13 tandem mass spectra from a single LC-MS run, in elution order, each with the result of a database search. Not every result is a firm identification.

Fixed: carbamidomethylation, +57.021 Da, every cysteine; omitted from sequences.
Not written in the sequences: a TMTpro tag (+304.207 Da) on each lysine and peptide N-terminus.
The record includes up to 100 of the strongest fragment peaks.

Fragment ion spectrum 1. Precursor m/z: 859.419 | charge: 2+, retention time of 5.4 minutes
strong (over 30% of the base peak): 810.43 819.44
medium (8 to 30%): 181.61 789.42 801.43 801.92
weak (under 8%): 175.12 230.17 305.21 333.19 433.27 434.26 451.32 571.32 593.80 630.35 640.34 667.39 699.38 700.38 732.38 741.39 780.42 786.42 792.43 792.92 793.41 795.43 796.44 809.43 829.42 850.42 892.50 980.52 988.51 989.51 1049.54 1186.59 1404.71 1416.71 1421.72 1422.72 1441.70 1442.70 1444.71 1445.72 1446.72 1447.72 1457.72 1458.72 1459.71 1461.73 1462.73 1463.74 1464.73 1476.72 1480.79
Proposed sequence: EHS(ph)PSESEK
Confidence: 99%
Source protein: Transcriptional repressor NF-X1 (NFX1, Q12986) | Neutral mass: 1716.823 Da
Peaks accounted for:
451.32	y(1)
667.39	y(3)
796.44	y(4)
980.52	y(6)
434.26	b(1)
571.32	b(2)
1049.54	y(7)-98
1186.59	y(8)-98
593.80	y(8)-98(2+)
640.34	b(3)-98
810.43	parent-98(2+)
850.42	parent-18(2+)
305.21	cleaved tag

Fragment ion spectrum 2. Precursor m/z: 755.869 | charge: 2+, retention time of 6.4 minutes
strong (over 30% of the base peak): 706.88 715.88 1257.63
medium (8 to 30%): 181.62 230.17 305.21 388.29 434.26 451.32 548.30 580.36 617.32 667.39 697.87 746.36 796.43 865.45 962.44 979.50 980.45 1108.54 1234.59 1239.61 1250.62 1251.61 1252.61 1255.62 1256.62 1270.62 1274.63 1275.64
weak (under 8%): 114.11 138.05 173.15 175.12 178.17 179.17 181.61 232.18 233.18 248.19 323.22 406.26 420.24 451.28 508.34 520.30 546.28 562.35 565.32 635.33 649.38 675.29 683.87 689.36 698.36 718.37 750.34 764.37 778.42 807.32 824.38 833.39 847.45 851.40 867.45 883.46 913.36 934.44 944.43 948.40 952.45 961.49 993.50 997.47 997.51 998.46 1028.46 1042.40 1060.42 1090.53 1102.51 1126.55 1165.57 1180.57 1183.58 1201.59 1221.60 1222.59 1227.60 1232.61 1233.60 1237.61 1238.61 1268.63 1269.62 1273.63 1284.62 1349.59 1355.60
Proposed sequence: ENS(ph)ESEK
Confidence: 95%
Source protein: Peptidyl-prolyl cis-trans isomerase G (PPIG, Q13427) | Neutral mass: 1509.723 Da
Peaks accounted for:
451.32	y(1)
580.36	y(2)
667.39	y(3)
796.43	y(4)
434.26	b(1)
548.30	b(2)
1060.42	b(6)
562.35	y(2)-18
649.38	y(3)-18
778.42	y(4)-18
865.45	y(5)-98
979.50	y(6)-98
617.32	b(3)-98
746.36	b(4)-98
833.39	b(5)-98
913.36	b(5)-18
962.44	b(6)-98
1042.40	b(6)-18
406.26	a(1)
520.30	a(2)
706.88	parent-98(2+)
305.21	cleaved tag

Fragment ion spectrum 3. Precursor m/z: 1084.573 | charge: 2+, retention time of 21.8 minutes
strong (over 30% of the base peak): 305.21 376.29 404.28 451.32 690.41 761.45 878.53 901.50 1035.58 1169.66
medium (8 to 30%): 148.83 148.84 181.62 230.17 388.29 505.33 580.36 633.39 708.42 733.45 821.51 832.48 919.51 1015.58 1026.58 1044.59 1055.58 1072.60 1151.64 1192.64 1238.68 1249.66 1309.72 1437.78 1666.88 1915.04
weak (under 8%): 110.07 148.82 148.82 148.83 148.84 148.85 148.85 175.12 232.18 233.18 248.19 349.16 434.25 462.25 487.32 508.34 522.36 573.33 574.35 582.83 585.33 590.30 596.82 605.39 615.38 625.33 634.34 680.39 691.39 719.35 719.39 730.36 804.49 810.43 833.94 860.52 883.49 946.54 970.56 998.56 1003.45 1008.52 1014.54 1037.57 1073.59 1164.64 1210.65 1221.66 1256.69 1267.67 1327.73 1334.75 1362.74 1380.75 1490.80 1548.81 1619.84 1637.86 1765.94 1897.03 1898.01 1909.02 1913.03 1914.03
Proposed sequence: VTQGAAS(ph)PGHGIQEK
Confidence: 99%
Source protein: Sp110 nuclear body protein (SP110, Q9HB58) | Neutral mass: 2167.131 Da
Peaks accounted for:
451.32	y(1)
580.36	y(2)
708.42	y(3)
821.51	y(4)
878.53	y(5)
1015.58	y(6)
1072.60	y(7)
1169.66	y(8)
585.33	y(8)(2+)
404.28	b(1)
505.33	b(2)
633.39	b(3)
690.41	b(4)
761.45	b(5)
832.48	b(6)
691.39	y(3)-17
860.52	y(5)-18
1151.64	y(8)-18
1238.68	y(9)-98
1309.72	y(10)-98
1380.75	y(11)-98
1437.78	y(12)-98
719.39	y(12)-98(2+)
1666.88	y(14)-98
833.94	y(14)-98(2+)
487.32	b(2)-18
615.38	b(3)-18
901.50	b(7)-98
998.56	b(8)-98
1055.58	b(9)-98
1192.64	b(10)-98
596.82	b(10)-98(2+)
1249.66	b(11)-98
625.33	b(11)-98(2+)
1362.74	b(12)-98
1490.80	b(13)-98
1619.84	b(14)-98
810.43	b(14)-98(2+)
376.29	a(1)
605.39	a(3)
733.45	a(5)
804.49	a(6)
1035.58	parent-98(2+)
349.16	int. PGHG
462.25	int. PGHGI
590.30	int. PGHGIQ
110.07	immonium H
305.21	cleaved tag

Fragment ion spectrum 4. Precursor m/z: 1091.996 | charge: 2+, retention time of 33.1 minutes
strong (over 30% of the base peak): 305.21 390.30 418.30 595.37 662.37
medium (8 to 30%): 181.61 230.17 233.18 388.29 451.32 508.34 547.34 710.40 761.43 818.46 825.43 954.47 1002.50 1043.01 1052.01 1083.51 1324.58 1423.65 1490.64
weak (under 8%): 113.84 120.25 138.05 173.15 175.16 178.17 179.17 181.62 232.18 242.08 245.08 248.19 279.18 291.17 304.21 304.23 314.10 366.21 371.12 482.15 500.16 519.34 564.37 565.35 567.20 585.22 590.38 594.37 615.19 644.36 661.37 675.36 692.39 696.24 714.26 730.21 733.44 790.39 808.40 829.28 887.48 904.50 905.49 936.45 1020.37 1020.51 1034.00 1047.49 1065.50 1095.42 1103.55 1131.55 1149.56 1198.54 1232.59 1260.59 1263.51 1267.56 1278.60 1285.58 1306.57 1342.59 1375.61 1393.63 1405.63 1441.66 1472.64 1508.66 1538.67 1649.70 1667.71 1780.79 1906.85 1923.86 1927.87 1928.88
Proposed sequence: IEDVGS(ph)DEEDDSGK
Confidence: 99%
Neutral mass: 2181.977 Da
Peaks accounted for:
451.32	y(1)
508.34	y(2)
595.37	y(3)
710.40	y(4)
825.43	y(5)
954.47	y(6)
1083.51	y(7)
1198.54	y(8)
418.30	b(1)
547.34	b(2)
662.37	b(3)
761.43	b(4)
818.46	b(5)
692.39	y(4)-18
808.40	y(5)-17
936.45	y(6)-18
1065.50	y(7)-18
1267.56	y(9)-98
1324.58	y(10)-98
1423.65	y(11)-98
1538.67	y(12)-98
1667.71	y(13)-98
644.36	b(3)-18
887.48	b(6)-98
1002.50	b(7)-98
1131.55	b(8)-98
1260.59	b(9)-98
1375.61	b(10)-98
1490.64	b(11)-98
390.30	a(1)
519.34	a(2)
733.44	a(4)
1043.01	parent-98(2+)
245.08	int. ED
305.21	cleaved tag

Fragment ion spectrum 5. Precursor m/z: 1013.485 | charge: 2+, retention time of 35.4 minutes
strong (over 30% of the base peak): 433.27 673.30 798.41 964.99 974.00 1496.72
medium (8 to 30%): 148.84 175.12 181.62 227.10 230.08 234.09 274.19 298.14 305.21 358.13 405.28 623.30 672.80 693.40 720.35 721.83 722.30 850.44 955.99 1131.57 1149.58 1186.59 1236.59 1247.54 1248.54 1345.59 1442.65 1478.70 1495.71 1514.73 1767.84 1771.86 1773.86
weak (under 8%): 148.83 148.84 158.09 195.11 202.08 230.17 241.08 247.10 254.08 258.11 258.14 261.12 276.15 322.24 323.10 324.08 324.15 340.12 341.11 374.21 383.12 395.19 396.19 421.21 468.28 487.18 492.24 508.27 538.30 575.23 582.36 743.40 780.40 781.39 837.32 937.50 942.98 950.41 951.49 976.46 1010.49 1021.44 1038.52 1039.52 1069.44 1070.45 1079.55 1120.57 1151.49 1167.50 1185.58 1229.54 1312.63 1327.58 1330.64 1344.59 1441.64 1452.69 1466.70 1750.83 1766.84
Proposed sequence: QPSGS(ph)FSTPGSATYVR
Confidence: 55%
Lower-ranked matches: QPS(ph)GSFSTPGSATYVR - 45%
Source protein: Signal-induced proliferation-associated 1-like protein 3 (SIPA1L3, O60292) | Neutral mass: 2024.955 Da
Peaks accounted for for the first candidate:
175.12	y(1)
274.19	y(2)
538.30	y(4)
850.44	y(8)
951.49	y(9)
1038.52	y(10)
1185.58	y(11)
433.27	b(1)
158.09	y(1)-17
1495.71	y(15)-98
743.40	b(5)-98
405.28	a(1)
305.21	cleaved tag

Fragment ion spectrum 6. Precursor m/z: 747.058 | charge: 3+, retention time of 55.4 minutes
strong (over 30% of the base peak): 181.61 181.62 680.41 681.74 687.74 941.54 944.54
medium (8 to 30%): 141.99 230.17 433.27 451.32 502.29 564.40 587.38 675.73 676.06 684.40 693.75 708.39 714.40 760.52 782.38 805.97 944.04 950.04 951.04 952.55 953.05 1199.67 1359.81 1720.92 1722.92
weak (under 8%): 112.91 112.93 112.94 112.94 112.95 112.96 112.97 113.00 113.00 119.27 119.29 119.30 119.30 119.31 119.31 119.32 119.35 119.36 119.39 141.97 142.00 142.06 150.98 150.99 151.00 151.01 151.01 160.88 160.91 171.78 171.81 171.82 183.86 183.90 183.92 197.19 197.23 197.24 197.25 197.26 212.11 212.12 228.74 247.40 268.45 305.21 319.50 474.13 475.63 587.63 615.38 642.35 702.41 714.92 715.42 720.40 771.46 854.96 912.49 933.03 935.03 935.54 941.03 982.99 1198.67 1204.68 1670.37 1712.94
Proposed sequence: QS(ph)LS(ph)PMSQRPVLK
Confidence: 98%
Source protein: Protein diaphanous homolog 3 (DIAPH3, Q9NSV4) | Neutral mass: 2238.152 Da
Peaks accounted for:
451.32	y(1)
564.40	y(2)
760.52	y(4)
1359.81	y(9)
680.41	y(9)(2+)
433.27	b(1)
714.92	y(10)-98(2+)
771.46	y(11)-98(2+)
854.96	y(12)-98(2+)
502.29	b(2)-98
615.38	b(3)-98
782.38	b(4)-98
714.40	parent-98(3+)
305.21	cleaved tag
715.42	y(10)-98(2+) isotope

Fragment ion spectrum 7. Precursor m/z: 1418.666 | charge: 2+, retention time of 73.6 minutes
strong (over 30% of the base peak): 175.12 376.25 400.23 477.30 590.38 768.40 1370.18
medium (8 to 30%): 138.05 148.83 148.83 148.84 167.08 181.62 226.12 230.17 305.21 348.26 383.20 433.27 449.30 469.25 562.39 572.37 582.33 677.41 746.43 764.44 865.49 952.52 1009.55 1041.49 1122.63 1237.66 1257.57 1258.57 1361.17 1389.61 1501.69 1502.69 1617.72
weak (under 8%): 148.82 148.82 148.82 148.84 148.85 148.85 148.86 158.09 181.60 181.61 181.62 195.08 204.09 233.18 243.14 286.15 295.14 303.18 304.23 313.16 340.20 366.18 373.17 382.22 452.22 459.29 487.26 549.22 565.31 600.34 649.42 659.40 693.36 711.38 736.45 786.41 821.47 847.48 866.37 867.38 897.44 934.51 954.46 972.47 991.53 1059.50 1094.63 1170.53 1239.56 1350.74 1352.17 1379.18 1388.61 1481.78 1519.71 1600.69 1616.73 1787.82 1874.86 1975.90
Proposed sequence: ATLSSTSGLDLMSESGEGEIS(ph)PQR
Confidence: 98%
Source protein: LIM domain only protein 7 (LMO7, Q8WWI1) | Neutral mass: 2835.317 Da
Peaks accounted for:
175.12	y(1)
303.18	y(2)
400.23	y(3)
866.37	y(7)
376.25	b(1)
477.30	b(2)
590.38	b(3)
677.41	b(4)
764.44	b(5)
865.49	b(6)
952.52	b(7)
1009.55	b(8)
1122.63	b(9)
1237.66	b(10)
1350.74	b(11)
1481.78	b(12)
158.09	y(1)-17
286.15	y(2)-17
382.22	y(3)-18
383.20	y(3)-17
469.25	y(4)-98
549.22	y(4)-18
582.33	y(5)-98
711.38	y(6)-98
768.40	y(7)-98
897.44	y(8)-98
954.46	y(9)-98
1041.49	y(10)-98
1170.53	y(11)-98
1257.57	y(12)-98
1388.61	y(13)-98
1501.69	y(14)-98
1616.73	y(15)-98
459.29	b(2)-18
572.37	b(3)-18
659.40	b(4)-18
746.43	b(5)-18
847.48	b(6)-18
934.51	b(7)-18
991.53	b(8)-18
348.26	a(1)
449.30	a(2)
562.39	a(3)
649.42	a(4)
736.45	a(5)
1094.63	a(9)
226.12	int. PQ
373.17	int. SGLD
305.21	cleaved tag
867.38	y(7) isotope
1258.57	y(12)-98 isotope
1389.61	y(13)-98 isotope
1502.69	y(14)-98 isotope

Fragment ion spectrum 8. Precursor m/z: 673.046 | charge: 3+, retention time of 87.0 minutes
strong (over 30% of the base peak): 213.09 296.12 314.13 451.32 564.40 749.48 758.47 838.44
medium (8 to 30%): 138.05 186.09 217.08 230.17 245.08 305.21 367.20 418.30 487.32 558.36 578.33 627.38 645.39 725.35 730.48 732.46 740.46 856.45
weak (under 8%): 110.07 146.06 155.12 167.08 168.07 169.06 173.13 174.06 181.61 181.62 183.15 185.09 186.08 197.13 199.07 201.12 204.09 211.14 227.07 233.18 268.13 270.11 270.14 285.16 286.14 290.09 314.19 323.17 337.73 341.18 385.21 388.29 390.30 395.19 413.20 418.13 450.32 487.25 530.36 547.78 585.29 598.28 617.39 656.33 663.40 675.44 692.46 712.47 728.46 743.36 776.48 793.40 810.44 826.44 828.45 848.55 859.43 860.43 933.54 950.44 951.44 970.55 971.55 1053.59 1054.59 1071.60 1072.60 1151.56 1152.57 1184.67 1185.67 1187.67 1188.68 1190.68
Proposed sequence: LS(ph)ASLPDTVGQLK
Confidence: 99%
Source protein: Ubiquitin domain-containing protein 1 (UBTD1, Q9HAC8) | Neutral mass: 2016.116 Da
Peaks accounted for:
451.32	y(1)
564.40	y(2)
692.46	y(3)
749.48	y(4)
848.55	y(5)
418.30	b(1)
585.29	b(2)
656.33	b(3)
743.36	b(4)
856.45	b(5)
675.44	y(3)-17
732.46	y(4)-17
487.32	b(2)-98
558.36	b(3)-98
645.39	b(4)-98
725.35	b(4)-18
758.47	b(5)-98
838.44	b(5)-18
970.55	b(7)-98
1071.60	b(8)-98
1151.56	b(8)-18
390.30	a(1)
828.45	a(5)
173.13	int. SL-28
183.15	int. LP-28
185.09	int. PD-28
186.09	int. GQ
199.07	int. DT-18
201.12	int. SL
211.14	int. LP
213.09	int. PD
217.08	int. DT
285.16	int. VGQ
296.12	int. PDT-18
314.13	int. PDT
413.20	int. SLPD
598.28	int. PDTVGQ
305.21	cleaved tag
971.55	b(7)-98 isotope
1072.60	b(8)-98 isotope
1152.57	b(8)-18 isotope

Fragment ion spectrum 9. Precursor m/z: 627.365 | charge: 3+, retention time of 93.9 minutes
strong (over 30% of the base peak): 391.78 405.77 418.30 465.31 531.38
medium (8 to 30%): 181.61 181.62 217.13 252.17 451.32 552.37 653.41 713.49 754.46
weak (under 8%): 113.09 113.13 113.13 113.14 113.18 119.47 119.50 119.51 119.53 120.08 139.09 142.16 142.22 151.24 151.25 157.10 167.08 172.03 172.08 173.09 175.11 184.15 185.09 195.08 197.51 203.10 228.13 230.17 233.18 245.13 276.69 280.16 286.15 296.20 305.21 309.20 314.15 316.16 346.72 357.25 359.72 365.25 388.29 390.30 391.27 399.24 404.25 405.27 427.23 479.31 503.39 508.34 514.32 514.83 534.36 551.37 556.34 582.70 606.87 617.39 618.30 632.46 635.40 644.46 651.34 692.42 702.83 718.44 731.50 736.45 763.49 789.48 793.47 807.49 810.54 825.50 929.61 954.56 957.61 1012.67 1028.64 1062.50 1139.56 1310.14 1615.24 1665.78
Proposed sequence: IILS(ph)PFATTTK
Confidence: 99%
Source protein: SH3 domain-binding protein 4 (SH3BP4, Q9P0V3) | Neutral mass: 1879.073 Da
Peaks accounted for:
451.32	y(1)
552.37	y(2)
276.69	y(2)(2+)
653.41	y(3)
754.46	y(4)
825.50	y(5)
418.30	b(1)
531.38	b(2)
644.46	b(3)
534.36	y(2)-18
635.40	y(3)-18
736.45	y(4)-18
807.49	y(5)-18
404.25	y(5)-18(2+)
954.56	y(6)-18
713.49	b(4)-98
810.54	b(5)-98
957.61	b(6)-98
1028.64	b(7)-98
390.30	a(1)
503.39	a(2)
316.16	int. PFA
120.08	immonium F
305.21	cleaved tag

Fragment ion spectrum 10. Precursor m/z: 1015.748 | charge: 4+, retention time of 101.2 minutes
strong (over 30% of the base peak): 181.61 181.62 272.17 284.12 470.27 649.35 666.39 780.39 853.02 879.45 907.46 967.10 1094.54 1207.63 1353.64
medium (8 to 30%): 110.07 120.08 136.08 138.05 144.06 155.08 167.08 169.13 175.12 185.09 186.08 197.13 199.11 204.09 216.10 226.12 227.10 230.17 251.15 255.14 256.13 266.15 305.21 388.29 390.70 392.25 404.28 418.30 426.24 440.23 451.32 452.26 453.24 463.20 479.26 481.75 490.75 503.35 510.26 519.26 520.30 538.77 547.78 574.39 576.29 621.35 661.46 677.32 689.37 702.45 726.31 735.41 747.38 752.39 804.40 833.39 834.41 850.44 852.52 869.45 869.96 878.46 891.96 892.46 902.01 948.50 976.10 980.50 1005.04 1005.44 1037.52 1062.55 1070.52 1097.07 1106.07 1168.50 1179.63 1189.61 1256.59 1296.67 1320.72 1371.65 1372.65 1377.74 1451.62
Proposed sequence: SQEMVTGGILGPGNHLLDSPSLTPGEYGDS(ph)PVPTPR
Confidence: 99%
Source protein: Chromodomain-helicase-DNA-binding protein 8 (CHD8, Q9HCK8) | Neutral mass: 4058.963 Da
Peaks accounted for:
175.12	y(1)
272.17	y(2)
470.27	y(4)
666.39	y(6)
833.39	y(7)
1005.44	y(9)
1168.50	y(10)
1451.62	y(13)
726.31	y(13)(2+)
392.25	b(1)
520.30	b(2)
649.35	b(3)
780.39	b(4)
879.45	b(5)
980.50	b(6)
1037.52	b(7)
1094.54	b(8)
1207.63	b(9)
1320.72	b(10)
1377.74	b(11)
891.96	b(15)(2+)
948.50	b(16)(2+)
1005.04	b(17)(2+)
1062.55	b(18)(2+)
1106.07	b(19)(2+)
255.14	y(2)-17
452.26	y(4)-18
453.24	y(4)-17
735.41	y(7)-98
850.44	y(8)-98
907.46	y(9)-98
1070.52	y(10)-98
1256.59	y(12)-98
1353.64	y(13)-98
677.32	y(13)-98(2+)
1189.61	b(9)-18
1097.07	b(19)-18(2+)
1296.67	b(23)-17(2+)
621.35	a(3)
752.39	a(4)
1179.63	a(9)
155.08	int. GP
167.08	int. SP-18
169.13	int. PV-28
185.09	int. SP
197.13	int. PV
199.11	int. TP
216.10	int. TGG
251.15	int. HL
256.13	int. TPG
284.12	int. PGE
479.26	int. HLLD
519.26	int. PGNHL
110.07	immonium H
136.08	immonium Y
305.21	cleaved tag
892.46	b(15)(2+) isotope

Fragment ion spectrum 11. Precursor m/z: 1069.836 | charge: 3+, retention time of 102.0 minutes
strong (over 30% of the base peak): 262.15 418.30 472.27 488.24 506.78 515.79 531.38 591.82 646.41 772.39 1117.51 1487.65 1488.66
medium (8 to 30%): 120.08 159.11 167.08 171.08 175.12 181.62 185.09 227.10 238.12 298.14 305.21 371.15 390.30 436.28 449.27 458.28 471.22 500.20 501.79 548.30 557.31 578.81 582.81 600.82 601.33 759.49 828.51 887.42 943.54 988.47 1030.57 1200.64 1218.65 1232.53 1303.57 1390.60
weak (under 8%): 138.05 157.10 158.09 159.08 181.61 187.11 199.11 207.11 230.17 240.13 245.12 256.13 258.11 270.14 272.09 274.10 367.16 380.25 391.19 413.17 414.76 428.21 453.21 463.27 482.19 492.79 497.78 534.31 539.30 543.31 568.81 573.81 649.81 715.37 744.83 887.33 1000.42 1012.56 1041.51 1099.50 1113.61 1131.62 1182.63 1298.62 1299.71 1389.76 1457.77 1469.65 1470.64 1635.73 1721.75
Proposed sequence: LLDLS(ph)DSTSVASFPSADETDGNLPESR
Confidence: 99%
Source protein: Rho-associated protein kinase 1 (ROCK1, Q13464) | Neutral mass: 3206.486 Da
Peaks accounted for:
175.12	y(1)
262.15	y(2)
391.19	y(3)
488.24	y(4)
601.33	y(5)
715.37	y(6)
772.39	y(7)
887.42	y(8)
988.47	y(9)
1117.51	y(10)
1232.53	y(11)
1303.57	y(12)
1390.60	y(13)
1487.65	y(14)
1721.75	y(16)
418.30	b(1)
531.38	b(2)
646.41	b(3)
759.49	b(4)
1041.51	b(6)
158.09	y(1)-17
245.12	y(2)-17
471.22	y(4)-17
1099.50	y(10)-18
1469.65	y(14)-18
828.51	b(5)-98
943.54	b(6)-98
1030.57	b(7)-98
1131.62	b(8)-98
1218.65	b(9)-98
1298.62	b(9)-18
390.30	a(1)
157.10	int. PS-28
159.08	int. AS
159.11	int. SV-28
167.08	int. PS-18
185.09	int. PS
187.11	int. SV
199.11	int. PE-28
227.10	int. PE
238.12	int. PSA-18
256.13	int. PSA
274.10	int. SAD
371.15	int. PSAD
500.20	int. PSADE
120.08	immonium F
305.21	cleaved tag
1470.64	y(14)-18 isotope
1488.66	y(14) isotope

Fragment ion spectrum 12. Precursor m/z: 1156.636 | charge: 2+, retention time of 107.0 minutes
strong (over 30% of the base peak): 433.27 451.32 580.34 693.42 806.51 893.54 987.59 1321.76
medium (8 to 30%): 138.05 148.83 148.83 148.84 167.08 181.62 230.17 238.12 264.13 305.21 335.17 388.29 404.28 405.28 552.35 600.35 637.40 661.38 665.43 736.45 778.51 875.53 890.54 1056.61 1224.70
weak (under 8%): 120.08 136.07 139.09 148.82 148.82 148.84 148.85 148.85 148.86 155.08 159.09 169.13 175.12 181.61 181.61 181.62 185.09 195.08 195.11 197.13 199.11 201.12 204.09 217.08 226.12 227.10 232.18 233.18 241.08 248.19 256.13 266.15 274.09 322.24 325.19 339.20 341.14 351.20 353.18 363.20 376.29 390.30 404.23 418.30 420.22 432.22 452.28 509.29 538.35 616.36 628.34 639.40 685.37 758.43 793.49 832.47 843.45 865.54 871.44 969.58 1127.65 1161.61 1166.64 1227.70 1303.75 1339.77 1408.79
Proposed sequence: QFLISPPAS(ph)PPVGWK
Confidence: 99%
Neutral mass: 2311.257 Da
Peaks accounted for:
451.32	y(1)
637.40	y(2)
793.49	y(4)
890.54	y(5)
987.59	y(6)
433.27	b(1)
580.34	b(2)
693.42	b(3)
806.51	b(4)
893.54	b(5)
1056.61	y(7)-98
1127.65	y(8)-98
1224.70	y(9)-98
1321.76	y(10)-98
661.38	y(10)-98(2+)
1408.79	y(11)-98
875.53	b(5)-18
1227.70	b(9)-98
405.28	a(1)
552.35	a(2)
665.43	a(3)
778.51	a(4)
865.54	a(5)
167.08	int. SP-18
169.13	int. PV-28
185.09	int. SP
195.11	int. PP
197.13	int. PV
201.12	int. IS
266.15	int. PPA
351.20	int. PPVG
353.18	int. SPPA
120.08	immonium F
159.09	immonium W
305.21	cleaved tag

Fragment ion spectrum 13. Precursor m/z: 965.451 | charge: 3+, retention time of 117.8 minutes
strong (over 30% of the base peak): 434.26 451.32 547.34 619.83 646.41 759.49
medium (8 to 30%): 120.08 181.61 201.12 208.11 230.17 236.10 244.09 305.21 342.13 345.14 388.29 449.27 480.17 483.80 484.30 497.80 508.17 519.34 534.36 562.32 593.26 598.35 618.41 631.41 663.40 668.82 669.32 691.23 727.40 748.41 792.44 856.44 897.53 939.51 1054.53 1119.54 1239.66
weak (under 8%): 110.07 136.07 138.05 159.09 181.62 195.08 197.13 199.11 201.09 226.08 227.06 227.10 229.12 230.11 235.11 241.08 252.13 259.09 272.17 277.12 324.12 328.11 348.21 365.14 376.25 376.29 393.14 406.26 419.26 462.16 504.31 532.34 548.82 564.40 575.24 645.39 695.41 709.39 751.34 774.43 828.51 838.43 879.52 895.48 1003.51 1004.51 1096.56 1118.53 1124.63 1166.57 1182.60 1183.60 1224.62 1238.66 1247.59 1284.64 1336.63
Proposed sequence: ELVLS(ph)S(ph)PEDLTQDFEEM(ox)K
Confidence: 98%
Source protein: Microtubule-associated protein 1A (MAP1A, P78559) | Neutral mass: 2893.331 Da
Peaks accounted for:
451.32	y(1)
598.35	y(2)
727.40	y(3)
856.44	y(4)
1003.51	y(5)
1118.53	y(6)
434.26	b(1)
547.34	b(2)
646.41	b(3)
759.49	b(4)
534.36	y(2)-64
663.40	y(3)-64
709.39	y(3)-18
792.44	y(4)-64
838.43	y(4)-18
939.51	y(5)-64
1054.53	y(6)-64
1182.60	y(7)-64
828.51	b(5)-98
1336.63	b(9)-98
406.26	a(1)
519.34	a(2)
618.41	a(3)
324.12	int. PED-18
342.13	int. PED
345.14	int. TQD
120.08	immonium F
305.21	cleaved tag
1004.51	y(5) isotope
1183.60	y(7)-64 isotope

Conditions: The sample under study is from Homo sapiens. Conditions of this sample: strain: RPE1; material: cells; tmt mix: wild type and Cdh1 mutant, barasertib and untreated. For digestion, trypsin was used. Acquired on Orbitrap Eclipse with HCD.